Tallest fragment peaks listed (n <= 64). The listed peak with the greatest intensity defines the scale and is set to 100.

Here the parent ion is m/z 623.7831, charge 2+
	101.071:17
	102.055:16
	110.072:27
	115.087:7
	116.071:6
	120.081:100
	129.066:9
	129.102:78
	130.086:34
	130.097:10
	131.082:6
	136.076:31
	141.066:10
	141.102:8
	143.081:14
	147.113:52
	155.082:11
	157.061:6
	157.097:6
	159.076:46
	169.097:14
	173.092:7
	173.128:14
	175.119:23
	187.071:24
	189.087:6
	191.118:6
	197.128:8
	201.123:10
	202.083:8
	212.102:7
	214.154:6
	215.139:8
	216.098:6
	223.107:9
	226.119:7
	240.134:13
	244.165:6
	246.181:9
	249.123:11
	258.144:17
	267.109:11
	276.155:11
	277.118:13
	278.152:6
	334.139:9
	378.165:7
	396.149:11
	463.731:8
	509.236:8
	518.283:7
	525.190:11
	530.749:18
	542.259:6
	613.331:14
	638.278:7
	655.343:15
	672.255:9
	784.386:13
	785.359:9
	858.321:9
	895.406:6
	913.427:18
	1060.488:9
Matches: {"DAFEEHEIEK": "99%"}
PTMs: none | Share of listed intensity explained: 61% | Backbone bonds with an ion: 8 of 9 | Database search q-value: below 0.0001 | Source protein: Obelus (obe, Q9VF56) | Protein's organism: Drosophila melanogaster | Observed mass: 1245.552 Da | Order not shown by the fragments: D1-A2
Interpreted peaks: y1+ = 147.11 | y2+ = 276.16 | y4+ = 518.28 | y5+ = 655.34 | y6+ = 784.39 | y7+ = 913.43 | y8+ = 1060.49 | y8++ = 530.75 | b2+ = 187.07 | b3+ = 334.14 | b7+ = 858.32 | y1-H2O+ = 129.10 | y1-NH3+ = 130.09 | y2-H2O+ = 258.14 | y7-H2O+ = 895.41 | a2+ = 159.08 | int FE-CO = 249.12 | int EH = 267.11 | int FE = 277.12 | int EEH = 396.15 | int EHEI = 509.24 | int EEHE = 525.19 | immonium E = 102.06 | immonium H = 110.07 | immonium F = 120.08

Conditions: The sample was prepared from Drosophila melanogaster. The proteins had been digested by trypsin. Measured on Q Exactive (HCD).